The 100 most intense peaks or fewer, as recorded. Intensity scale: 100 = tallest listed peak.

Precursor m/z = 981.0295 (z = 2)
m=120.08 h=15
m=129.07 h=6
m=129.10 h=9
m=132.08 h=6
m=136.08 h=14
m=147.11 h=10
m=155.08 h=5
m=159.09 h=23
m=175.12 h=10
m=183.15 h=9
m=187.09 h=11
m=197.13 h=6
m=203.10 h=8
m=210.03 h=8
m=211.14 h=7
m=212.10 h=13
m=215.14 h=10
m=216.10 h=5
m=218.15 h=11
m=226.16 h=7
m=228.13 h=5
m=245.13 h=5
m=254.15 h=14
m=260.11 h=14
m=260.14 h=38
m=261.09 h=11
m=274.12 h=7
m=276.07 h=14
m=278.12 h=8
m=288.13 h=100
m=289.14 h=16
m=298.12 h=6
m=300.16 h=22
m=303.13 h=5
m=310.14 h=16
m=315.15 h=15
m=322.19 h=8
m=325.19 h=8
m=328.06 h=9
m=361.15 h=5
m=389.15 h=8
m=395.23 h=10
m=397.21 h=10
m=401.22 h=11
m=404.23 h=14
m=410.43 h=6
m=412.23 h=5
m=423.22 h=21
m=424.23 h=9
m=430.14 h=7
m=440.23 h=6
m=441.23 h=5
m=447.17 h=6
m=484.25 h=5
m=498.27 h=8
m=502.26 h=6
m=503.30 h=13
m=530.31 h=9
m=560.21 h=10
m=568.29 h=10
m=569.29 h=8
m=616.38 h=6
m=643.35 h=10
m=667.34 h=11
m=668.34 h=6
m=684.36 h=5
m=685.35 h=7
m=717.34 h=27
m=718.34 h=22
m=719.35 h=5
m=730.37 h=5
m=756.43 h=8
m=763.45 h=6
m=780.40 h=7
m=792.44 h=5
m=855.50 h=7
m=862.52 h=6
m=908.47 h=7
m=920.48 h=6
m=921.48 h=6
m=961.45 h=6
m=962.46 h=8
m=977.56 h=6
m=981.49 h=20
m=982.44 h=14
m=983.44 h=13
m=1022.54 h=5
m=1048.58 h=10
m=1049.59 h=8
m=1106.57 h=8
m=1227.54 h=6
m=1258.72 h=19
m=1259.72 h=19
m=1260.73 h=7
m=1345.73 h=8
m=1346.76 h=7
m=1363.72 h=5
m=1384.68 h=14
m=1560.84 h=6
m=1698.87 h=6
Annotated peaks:
147.11,y1+ +K
218.15,y2+ +A
404.23,y3+ +W
503.30,y4+ +V
616.38,y5+ +I
763.45,y6+ +F
862.52,y7+ +V
977.56,y8+ +D
1048.58,y9+ +A
1258.72,y11+ +PI
1560.84,y14+ +TNS
288.13,b2+ +TW
401.22,b3+ +I
502.26,b4+ +T
129.10,y1-H2O+
260.14,a2+
300.16,IAD internal
303.13,TNS internal
397.21,PIAD internal
643.35,PIADVF internal
120.08,F immonium
159.09,W immonium
289.14,b2+ isotope
1259.72,y11+ isotope
1260.73,y11+ 2nd isotope
Candidate sequences:
- TWITNSPIADVFIVWAK 99%
Molecular formula: C95H141N21O24
Matched intensity: 37%
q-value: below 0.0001
Observed mass: 1960.044 Da

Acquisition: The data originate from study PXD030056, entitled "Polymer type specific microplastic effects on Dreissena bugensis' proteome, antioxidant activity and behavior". Organism: Dreissena rostriformis bugensis. The sample: material: digestive gland. The proteins were cleaved with trypsin. Instrument used: Q Exactive HF-X.